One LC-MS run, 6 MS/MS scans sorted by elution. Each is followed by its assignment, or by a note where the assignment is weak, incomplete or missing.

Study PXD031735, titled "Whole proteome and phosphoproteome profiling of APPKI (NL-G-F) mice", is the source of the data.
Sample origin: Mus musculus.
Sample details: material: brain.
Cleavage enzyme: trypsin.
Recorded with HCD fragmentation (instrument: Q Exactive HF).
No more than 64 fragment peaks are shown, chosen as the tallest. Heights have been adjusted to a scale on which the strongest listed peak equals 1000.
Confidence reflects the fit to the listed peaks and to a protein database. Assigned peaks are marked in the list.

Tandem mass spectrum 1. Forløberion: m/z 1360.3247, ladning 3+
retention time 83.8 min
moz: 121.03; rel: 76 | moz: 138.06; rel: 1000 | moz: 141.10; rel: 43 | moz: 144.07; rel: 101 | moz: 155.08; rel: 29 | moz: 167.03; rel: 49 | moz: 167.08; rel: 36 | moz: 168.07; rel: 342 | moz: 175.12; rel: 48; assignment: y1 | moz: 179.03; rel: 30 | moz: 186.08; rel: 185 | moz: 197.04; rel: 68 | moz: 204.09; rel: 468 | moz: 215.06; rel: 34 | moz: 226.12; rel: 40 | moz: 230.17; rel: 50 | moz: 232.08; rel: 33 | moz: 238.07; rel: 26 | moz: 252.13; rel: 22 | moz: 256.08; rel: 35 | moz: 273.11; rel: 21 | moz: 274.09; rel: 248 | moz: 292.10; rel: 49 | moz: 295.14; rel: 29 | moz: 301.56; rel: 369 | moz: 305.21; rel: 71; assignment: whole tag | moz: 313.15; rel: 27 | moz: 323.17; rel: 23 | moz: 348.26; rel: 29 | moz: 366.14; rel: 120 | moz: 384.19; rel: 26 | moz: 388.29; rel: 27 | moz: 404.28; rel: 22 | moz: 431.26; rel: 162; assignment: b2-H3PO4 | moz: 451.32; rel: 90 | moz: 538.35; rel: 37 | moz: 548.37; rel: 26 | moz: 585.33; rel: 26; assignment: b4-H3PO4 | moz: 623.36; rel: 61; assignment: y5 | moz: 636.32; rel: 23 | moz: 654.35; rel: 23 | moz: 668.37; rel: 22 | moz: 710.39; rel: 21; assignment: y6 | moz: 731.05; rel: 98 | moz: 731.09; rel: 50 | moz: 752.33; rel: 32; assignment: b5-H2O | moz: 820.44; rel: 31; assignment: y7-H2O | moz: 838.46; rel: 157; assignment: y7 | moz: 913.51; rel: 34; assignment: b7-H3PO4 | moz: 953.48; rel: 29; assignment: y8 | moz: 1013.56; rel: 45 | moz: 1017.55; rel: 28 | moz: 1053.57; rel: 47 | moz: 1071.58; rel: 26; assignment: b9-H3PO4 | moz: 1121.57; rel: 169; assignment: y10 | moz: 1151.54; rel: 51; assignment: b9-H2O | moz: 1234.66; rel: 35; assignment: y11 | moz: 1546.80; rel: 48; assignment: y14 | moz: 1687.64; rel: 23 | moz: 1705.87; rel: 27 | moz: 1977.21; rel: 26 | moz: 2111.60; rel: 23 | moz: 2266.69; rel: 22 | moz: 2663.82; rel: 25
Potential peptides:
* [+304.2071]-GS[+79.9663]PGSIQGTPC[+58.0055]PGTQLGPQPAASPSQLPADQSPHTLR selected as M+1 - weak
* [+304.2071]-GS[+79.9663]PGSIQGTPC[+58.0055]PGTQ[+0.9840]LGPQPAASPSQLPADQSPHTLR - very weak
* [+304.2071]-GS[+79.9663]PGSIQGTPC[+58.0055]PGTQLGPQ[+0.9840]PAASPSQLPADQSPHTLR - very weak
Species: Mus musculus; Precursor neutral mass: 4077.952 Da (M+1 peak)

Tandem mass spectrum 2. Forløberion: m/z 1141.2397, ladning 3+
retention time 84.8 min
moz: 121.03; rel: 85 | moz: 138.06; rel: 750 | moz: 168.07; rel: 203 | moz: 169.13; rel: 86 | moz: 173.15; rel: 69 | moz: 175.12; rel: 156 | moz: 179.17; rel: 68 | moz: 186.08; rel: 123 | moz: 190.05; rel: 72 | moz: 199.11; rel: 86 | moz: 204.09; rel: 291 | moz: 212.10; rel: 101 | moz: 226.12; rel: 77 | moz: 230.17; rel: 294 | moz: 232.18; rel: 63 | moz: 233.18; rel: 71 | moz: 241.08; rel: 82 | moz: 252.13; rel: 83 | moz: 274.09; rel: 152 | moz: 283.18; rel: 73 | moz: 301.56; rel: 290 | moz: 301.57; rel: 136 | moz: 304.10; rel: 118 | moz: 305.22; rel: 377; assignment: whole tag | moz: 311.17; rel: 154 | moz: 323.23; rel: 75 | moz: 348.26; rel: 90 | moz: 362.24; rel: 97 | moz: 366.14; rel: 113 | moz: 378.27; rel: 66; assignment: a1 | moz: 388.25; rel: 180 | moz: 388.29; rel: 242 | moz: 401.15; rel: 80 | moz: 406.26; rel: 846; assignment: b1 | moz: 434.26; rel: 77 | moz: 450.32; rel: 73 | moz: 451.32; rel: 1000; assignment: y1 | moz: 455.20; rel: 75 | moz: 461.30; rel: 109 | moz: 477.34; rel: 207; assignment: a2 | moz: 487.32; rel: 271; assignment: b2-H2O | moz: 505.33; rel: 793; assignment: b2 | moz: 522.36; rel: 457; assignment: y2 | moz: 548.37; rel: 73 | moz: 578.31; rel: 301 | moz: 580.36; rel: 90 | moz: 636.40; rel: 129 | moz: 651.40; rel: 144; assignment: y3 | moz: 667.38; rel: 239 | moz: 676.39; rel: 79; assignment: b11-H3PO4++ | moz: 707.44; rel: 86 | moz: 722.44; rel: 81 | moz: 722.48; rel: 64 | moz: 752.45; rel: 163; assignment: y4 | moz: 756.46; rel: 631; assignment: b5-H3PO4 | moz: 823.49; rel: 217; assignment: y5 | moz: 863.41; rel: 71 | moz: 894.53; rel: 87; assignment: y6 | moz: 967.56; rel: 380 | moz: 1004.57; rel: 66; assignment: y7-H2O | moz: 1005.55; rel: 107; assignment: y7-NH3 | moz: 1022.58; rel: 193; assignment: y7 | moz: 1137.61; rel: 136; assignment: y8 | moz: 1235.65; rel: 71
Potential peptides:
* [+304.2071]-TVPAT[+79.9663]PPRTGSPLTVAT[+79.9663]GNDQAATEAK[+304.2071] selected as M+2 - very weak
* [+304.2071]-TVPAT[+79.9663]PPRTGSPLT[+79.9663]VATGNDQAATEAK[+304.2071] selected as M+2 - very weak
* [+304.2071]-TVPAT[+79.9663]PPRTGS[+79.9663]PLTVATGNDQAATEAK[+304.2071] selected as M+2 - very weak
* [+304.2071]-TVPATPPRTGS[+79.9663]PLTVAT[+79.9663]GNDQAATEAK[+304.2071] selected as M+2 - very weak
Precursor neutral mass: 3420.697 Da (M+2 peak)

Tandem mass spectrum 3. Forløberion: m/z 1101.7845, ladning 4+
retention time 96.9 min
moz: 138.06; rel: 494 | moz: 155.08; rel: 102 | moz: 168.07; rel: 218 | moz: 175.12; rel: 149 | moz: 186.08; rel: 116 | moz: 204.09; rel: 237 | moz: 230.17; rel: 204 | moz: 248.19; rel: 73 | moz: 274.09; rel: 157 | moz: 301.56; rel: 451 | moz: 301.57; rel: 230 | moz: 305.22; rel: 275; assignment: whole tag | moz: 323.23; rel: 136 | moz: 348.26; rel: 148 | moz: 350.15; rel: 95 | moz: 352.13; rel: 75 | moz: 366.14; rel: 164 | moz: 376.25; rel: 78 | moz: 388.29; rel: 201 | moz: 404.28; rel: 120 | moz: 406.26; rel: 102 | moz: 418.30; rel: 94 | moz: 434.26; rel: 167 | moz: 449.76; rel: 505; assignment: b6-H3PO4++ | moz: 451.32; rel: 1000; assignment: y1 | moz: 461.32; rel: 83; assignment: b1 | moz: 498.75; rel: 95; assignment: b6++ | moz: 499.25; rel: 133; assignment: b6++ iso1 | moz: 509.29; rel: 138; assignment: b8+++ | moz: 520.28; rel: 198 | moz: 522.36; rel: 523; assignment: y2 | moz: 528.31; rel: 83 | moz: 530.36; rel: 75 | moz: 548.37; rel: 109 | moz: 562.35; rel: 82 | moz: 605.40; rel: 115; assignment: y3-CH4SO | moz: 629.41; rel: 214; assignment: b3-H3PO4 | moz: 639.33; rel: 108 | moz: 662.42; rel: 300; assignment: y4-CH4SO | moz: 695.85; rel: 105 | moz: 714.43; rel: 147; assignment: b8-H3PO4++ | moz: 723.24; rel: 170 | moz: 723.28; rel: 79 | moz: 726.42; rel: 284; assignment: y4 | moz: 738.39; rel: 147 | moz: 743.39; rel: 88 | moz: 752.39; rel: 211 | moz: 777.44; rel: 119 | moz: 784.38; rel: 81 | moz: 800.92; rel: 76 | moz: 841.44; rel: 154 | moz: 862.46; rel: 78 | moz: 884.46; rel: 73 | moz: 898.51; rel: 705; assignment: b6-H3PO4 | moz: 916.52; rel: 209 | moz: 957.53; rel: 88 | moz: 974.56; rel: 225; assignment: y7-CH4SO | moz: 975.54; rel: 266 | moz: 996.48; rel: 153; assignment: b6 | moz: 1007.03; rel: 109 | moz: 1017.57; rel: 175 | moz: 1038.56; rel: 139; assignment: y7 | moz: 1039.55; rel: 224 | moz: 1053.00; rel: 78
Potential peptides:
* [+304.2071]-RVS[+79.9663]GPDPK[+304.2071]PGSNC[+58.0055]S[+79.9663]PAQSALSEVSSVPTNGM[+15.9949]AK[+304.2071] selected as M+2 - weak
* [+304.2071]-RVSGPDPK[+304.2071]PGSNC[+58.0055]S[+79.9663]PAQS[+79.9663]ALSEVSSVPTN[+0.9840]GM[+15.9949]AK[+304.2071] selected as M+1 - very weak
* [+304.2071]-RVS[+79.9663]GPDPK[+304.2071]PGS[+79.9663]NC[+58.0055]SPAQSALSEVSSVPTNGM[+15.9949]AK[+304.2071] selected as M+2 - very weak
* [+304.2071]-RVS[+79.9663]GPDPK[+304.2071]PGSNC[+58.0055]SPAQS[+79.9663]ALSEVSSVPTNGM[+15.9949]AK[+304.2071] selected as M+2 - very weak
Precursor neutral mass: 4403.109 Da (M+2 peak)

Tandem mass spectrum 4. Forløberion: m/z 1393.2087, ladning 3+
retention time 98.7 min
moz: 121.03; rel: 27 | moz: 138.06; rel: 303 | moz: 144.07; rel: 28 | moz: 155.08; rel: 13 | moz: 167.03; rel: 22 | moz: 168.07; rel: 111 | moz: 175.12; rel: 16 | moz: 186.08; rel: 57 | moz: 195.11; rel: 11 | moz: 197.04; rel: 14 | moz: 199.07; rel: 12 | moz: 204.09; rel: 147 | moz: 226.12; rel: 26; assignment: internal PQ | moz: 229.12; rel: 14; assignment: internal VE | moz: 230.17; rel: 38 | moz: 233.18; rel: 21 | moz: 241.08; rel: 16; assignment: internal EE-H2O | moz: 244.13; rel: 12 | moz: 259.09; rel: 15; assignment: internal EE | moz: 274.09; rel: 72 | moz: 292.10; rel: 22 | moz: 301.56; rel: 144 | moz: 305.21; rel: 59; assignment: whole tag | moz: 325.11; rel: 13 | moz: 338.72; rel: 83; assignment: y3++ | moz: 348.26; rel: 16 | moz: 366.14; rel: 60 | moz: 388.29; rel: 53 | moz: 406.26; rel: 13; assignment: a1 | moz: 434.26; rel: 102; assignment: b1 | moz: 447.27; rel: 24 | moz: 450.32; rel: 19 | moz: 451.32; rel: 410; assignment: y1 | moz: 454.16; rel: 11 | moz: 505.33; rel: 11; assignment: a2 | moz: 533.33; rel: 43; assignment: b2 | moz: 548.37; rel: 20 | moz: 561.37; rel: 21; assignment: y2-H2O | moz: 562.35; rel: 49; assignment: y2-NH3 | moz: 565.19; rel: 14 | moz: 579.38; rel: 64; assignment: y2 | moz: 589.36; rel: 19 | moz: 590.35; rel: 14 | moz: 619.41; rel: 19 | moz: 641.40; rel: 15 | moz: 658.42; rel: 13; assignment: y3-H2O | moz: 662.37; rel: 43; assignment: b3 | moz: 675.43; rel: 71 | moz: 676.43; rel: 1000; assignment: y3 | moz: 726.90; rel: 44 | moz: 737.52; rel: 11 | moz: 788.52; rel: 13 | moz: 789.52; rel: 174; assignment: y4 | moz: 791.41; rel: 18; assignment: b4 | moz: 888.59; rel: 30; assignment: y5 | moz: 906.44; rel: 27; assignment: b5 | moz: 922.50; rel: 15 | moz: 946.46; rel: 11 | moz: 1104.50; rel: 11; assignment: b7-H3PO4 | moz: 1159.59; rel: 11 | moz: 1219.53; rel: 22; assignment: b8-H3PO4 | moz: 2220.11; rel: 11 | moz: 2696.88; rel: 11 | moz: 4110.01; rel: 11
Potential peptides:
* [+304.2071]-EVEEDS[+79.9663]EDEEM[+15.9949]SEDEDDS[+79.9663]S[+79.9663]GEEEVVIPQK[+304.2071] - very weak
* [+304.2071]-EVEEDS[+79.9663]EDEEM[+15.9949]S[+79.9663]EDEDDS[+79.9663]SGEEEVVIPQK[+304.2071] - very weak
* [+304.2071]-EVEEDS[+79.9663]EDEEM[+15.9949]S[+79.9663]EDEDDSS[+79.9663]GEEEVVIPQK[+304.2071] - very weak
Species: Mus musculus; Precursor neutral mass: 4176.604 Da

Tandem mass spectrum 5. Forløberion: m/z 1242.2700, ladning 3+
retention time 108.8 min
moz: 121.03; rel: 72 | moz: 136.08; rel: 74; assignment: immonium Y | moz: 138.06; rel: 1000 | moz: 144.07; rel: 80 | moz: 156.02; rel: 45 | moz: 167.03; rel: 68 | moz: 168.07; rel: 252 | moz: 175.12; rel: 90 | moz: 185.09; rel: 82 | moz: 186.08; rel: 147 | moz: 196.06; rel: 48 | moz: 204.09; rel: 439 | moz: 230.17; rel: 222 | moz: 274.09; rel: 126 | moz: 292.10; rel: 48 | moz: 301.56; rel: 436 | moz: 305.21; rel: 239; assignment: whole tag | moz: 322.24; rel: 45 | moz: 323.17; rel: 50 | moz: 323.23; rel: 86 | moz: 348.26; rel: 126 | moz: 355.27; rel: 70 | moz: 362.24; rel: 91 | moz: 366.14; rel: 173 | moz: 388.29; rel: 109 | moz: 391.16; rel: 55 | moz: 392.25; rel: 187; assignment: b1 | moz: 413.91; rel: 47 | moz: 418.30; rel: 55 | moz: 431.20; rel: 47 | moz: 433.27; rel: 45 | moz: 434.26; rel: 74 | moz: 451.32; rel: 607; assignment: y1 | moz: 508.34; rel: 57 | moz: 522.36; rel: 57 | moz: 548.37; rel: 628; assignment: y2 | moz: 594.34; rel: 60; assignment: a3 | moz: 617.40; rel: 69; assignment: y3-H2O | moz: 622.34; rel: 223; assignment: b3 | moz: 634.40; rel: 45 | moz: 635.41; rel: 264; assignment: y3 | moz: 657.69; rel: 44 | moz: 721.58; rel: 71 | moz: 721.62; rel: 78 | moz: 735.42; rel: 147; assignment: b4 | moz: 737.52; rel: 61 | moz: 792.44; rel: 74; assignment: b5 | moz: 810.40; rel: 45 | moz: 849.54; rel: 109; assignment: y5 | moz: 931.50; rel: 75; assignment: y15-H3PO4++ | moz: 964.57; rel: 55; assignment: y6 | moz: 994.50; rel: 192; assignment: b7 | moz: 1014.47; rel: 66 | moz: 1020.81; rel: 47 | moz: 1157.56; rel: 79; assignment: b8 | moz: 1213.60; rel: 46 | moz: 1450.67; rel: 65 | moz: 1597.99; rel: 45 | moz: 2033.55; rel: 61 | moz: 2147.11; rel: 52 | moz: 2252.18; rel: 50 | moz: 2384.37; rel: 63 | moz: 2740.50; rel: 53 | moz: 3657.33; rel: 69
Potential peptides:
* [+304.2071]-STELGSDYYELSDSRGSAQES[+79.9663]LDTISPK[+304.2071] selected as M+1 - weak
* [+304.2071]-STELGSDYYELSDS[+79.9663]RGSAQESLDTISPK[+304.2071] selected as M+1 - very weak
* [+304.2071]-STELGSDYYELSDSRGS[+79.9663]AQESLDTISPK[+304.2071] selected as M+1 - very weak
Precursor neutral mass: 3723.788 Da (M+1 peak)

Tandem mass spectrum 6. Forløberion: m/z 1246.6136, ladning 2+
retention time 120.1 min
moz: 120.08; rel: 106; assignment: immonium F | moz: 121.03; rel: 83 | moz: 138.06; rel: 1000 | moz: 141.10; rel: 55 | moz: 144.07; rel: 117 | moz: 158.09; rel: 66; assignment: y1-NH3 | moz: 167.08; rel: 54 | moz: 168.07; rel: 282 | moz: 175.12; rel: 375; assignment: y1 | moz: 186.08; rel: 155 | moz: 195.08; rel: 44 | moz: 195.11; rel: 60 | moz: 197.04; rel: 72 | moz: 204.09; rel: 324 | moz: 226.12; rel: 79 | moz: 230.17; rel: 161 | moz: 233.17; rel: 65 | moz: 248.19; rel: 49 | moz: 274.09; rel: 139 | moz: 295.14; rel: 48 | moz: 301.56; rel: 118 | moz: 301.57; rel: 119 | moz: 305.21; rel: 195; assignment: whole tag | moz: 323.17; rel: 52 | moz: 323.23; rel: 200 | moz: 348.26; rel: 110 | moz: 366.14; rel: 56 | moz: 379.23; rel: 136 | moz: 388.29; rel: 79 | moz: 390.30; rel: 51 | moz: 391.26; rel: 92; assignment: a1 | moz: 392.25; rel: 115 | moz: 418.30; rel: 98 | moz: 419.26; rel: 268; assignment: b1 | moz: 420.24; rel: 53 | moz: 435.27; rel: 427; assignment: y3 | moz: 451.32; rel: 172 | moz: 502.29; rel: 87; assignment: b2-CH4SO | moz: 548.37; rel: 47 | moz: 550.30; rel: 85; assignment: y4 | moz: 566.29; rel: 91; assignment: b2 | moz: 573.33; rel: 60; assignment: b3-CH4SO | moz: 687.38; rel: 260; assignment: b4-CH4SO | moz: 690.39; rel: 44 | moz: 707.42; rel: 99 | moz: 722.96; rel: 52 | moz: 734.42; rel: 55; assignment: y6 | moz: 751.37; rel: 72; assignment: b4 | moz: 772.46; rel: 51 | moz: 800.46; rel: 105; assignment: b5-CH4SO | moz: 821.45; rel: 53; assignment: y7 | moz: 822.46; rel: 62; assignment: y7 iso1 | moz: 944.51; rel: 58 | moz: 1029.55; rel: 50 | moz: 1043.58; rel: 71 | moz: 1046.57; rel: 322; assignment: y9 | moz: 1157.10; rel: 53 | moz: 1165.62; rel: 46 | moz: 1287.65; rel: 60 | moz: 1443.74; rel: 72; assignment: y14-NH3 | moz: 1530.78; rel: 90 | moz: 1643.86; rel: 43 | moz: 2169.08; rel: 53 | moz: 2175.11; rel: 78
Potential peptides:
* [+304.2071]-NM[+15.9949]ANLS[+79.9663]GVNGSPQSALDFIR selected as M+1 - moderate
* [+304.2071]-NM[+15.9949]ANLSGVNGS[+79.9663]PQSALDFIR selected as M+1 - very weak
* [+304.2071]-NM[+15.9949]ANLS[+79.9663]GVN[+0.9840]GSPQSALDFIR - very weak
Species: Mus musculus; Precursor neutral mass: 2491.213 Da (M+1 peak)